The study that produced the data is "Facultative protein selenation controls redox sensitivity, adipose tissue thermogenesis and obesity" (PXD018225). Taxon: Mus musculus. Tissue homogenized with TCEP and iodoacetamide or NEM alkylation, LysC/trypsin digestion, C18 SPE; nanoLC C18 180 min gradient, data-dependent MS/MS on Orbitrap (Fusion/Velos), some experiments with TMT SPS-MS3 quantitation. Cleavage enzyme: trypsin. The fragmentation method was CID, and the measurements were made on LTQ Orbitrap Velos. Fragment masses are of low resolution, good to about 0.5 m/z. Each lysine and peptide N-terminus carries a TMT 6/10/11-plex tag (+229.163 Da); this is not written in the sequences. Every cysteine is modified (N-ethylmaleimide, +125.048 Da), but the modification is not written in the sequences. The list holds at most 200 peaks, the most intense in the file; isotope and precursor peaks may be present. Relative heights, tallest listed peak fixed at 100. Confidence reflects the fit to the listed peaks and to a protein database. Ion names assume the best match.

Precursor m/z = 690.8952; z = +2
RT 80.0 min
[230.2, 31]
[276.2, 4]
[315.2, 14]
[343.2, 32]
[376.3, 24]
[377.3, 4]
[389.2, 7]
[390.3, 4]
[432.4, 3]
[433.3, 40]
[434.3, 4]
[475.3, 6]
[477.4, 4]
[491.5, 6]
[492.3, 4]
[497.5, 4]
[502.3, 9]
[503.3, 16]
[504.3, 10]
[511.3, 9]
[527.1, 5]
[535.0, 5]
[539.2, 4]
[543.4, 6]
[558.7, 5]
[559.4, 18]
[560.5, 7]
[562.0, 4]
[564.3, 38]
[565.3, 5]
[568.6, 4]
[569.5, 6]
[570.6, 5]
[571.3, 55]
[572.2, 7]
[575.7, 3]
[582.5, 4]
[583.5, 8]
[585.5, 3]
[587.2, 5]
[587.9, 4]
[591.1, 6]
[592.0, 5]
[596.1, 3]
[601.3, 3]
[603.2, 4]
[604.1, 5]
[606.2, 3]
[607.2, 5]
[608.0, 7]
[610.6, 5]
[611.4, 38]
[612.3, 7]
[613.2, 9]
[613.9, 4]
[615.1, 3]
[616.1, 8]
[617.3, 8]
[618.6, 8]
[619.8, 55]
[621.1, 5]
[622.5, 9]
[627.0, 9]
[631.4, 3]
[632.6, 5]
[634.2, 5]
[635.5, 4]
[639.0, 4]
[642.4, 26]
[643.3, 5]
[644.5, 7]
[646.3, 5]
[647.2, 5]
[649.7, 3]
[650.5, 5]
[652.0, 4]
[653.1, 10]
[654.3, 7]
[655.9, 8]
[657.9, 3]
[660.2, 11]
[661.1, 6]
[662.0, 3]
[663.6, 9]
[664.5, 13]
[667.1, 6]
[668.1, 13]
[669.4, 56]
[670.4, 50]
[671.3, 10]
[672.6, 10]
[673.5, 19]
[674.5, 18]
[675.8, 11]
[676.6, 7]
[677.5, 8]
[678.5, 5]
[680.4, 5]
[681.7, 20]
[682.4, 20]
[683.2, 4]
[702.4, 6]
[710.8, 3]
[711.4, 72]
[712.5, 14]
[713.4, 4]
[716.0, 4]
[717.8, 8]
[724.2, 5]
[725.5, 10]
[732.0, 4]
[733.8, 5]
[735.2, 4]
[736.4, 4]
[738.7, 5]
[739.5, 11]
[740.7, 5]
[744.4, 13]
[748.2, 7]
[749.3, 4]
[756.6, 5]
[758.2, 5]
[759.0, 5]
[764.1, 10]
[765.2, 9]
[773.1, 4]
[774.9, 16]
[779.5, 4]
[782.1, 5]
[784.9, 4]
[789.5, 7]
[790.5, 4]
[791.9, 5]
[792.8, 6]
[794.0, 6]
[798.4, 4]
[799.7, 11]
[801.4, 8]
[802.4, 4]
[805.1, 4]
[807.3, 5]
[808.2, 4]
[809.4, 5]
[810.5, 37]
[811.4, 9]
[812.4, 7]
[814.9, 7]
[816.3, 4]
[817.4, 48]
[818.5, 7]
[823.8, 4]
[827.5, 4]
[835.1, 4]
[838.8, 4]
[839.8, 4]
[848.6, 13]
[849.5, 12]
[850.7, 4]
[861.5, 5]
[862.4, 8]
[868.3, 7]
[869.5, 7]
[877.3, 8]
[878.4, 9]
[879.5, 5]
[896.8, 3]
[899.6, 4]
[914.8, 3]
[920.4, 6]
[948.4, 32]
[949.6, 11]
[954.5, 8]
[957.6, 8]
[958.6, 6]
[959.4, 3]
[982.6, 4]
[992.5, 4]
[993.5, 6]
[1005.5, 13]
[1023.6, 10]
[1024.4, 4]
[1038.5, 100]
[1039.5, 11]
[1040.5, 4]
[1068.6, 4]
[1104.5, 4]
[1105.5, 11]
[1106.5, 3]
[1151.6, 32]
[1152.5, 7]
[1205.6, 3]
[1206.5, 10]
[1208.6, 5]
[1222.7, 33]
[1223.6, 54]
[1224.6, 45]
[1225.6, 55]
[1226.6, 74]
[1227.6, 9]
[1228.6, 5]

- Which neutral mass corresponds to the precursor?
  Take the m/z, subtract 1.00728, multiply what remains by 2, and you get 1379.776 Da.

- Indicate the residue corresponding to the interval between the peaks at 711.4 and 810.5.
  Observed 99.1, residue mass 99.1, matched to valine (V).

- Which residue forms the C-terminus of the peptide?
  Residue: lysine (K).

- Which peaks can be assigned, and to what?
  - 376.3: y1 +K
- 433.3: y2 +G
- 564.3: y3 +M
- 711.4: y4 +F
- 810.5: y5 +V
- 1038.5: y6 +C
- 343.2: b1 +L
- 571.3: b2 +C
- 817.4: b4 +VF
- 948.4: b5 +M
- 1005.5: b6 +G
- 315.2: a1
- 642.4: a3
- 377.3: y1 isotope
- 434.3: y2 isotope
- 565.3: y3 isotope
- 572.2: b2 isotope
- 712.5: y4 isotope
- 811.4: y5 isotope
- 818.5: b4 isotope
- 949.6: b5 isotope
- 1039.5: y6 isotope

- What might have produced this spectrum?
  {"LCVFMGK": 0.99}

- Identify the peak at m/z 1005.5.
  m/z 1005.5 is b6: the first 6 residues (LCVFMG), charge 1+.

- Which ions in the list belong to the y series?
  y1, y2, y3, y4, y5 and y6.

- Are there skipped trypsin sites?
  Missed cleavages: none.

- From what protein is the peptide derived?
  Acyl-CoA dehydrogenase family member 10 (Acad10, Q8K370), residues 837 to 843 (other genes whose proteins hold it: 1).